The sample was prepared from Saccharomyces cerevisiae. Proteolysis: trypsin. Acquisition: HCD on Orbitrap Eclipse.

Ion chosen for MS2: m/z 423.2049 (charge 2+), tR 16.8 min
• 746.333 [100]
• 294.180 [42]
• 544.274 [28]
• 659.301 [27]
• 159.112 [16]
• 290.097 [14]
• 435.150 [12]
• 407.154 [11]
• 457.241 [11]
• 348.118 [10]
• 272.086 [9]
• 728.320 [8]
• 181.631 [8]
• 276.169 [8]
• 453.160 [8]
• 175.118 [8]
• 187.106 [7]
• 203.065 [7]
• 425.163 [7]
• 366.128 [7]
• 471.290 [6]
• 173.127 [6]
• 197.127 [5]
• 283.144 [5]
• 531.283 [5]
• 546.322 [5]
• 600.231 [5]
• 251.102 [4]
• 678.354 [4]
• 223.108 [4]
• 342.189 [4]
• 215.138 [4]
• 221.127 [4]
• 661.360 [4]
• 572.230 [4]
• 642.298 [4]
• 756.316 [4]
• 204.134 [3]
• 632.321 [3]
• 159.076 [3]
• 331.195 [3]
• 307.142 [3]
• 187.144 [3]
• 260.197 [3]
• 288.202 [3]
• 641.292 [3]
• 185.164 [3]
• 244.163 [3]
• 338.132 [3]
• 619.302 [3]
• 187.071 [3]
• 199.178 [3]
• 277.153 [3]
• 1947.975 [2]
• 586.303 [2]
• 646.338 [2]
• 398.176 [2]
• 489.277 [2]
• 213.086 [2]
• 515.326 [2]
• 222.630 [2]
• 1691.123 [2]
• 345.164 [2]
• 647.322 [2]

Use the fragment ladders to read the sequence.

In neutral form, the 2+ precursor at m/z 423.2049 has a mass of 844.395 Da.

y series | from C-terminus | start H2O + H+ (19.018):
y2 294.180: +275.162 = a gap, perhaps F + K
y3 457.241: +163.061 = Y
y4 544.274: +87.033 = S
y5 659.301: +115.027 = D
y6 746.333: +87.032 = S
Step from the last y ion to MH+: 99.07 = V

These singly charged ions give only part of the sequence: VSDSY[gap 275.162].

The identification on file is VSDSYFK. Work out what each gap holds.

FK weighs 275.163, for the gap of 275.162.
Total: 844.397 Da calculated, 844.395 Da from the precursor.

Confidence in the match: 99%
Ion assignments: 159.112 [a2], 187.106 [b2], 203.065 [internal SD], 223.108 [internal SY-28], 251.102 [internal SY], 272.086 [internal SDS-18], 276.169 [y2-18], 277.153 [y2-17], 290.097 [internal SDS], 294.180 [y2], 348.118 [internal DSY-18], 366.128 [internal DSY], 453.160 [internal SDSY], 457.241 [y3], 544.274 [y4], 641.292 [y5-18], 659.301 [y5], 728.320 [y6-18], 746.333 [y6]